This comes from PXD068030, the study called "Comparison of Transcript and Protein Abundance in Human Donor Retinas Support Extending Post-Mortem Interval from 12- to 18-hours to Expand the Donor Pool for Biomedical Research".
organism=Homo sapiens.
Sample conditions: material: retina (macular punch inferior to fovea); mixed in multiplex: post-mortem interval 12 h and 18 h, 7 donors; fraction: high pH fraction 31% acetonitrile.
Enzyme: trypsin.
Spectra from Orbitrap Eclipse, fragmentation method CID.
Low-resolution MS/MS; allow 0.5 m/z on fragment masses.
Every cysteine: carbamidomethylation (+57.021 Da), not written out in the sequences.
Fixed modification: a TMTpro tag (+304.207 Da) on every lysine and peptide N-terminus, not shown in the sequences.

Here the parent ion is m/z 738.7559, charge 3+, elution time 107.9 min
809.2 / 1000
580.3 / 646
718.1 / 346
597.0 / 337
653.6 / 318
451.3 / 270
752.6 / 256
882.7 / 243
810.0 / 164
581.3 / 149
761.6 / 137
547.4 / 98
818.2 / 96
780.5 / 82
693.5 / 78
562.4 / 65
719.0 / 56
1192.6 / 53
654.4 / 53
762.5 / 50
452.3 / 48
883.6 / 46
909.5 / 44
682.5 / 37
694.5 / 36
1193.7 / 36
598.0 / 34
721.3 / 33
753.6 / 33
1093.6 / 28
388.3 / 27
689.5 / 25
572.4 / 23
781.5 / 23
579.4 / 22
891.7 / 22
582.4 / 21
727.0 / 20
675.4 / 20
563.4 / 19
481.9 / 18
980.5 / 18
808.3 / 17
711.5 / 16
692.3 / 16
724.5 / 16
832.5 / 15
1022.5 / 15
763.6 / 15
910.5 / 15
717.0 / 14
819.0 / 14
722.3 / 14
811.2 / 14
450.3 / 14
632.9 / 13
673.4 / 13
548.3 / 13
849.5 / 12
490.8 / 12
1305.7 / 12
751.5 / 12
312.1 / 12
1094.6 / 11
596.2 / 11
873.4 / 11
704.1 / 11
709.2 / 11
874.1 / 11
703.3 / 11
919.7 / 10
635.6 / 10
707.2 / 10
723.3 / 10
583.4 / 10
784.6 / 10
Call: SAADLSMLVLESLEK
Probability: 99%
Modified residues: only the fixed ones
Error: -0.7 ppm
Intensity explained: 80%
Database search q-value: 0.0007
Organism: Homo sapiens
Measured neutral mass: 2213.246 Da
Order taken from the database: S1-L8
Matched peaks:
b13-H2O++	809.2
y2	580.3
b11++	718.1
b9++	597.0
b10++	653.6
y1	451.3
b12-H2O++	752.6
b14++	882.7
y2 13C	581.3
b12++	761.6
b8++	547.4
b13++	818.2
y4	780.5
y3	693.5
y2-H2O	562.4
b9	1192.6
y1 13C	452.3
y5	909.5
y3 13C	694.5
b9 13C	1193.7
b8	1093.6
y4 13C	781.5
y5-H2O	891.7
y2-H2O 13C	563.4
y5 13C	910.5
b8 13C	1094.6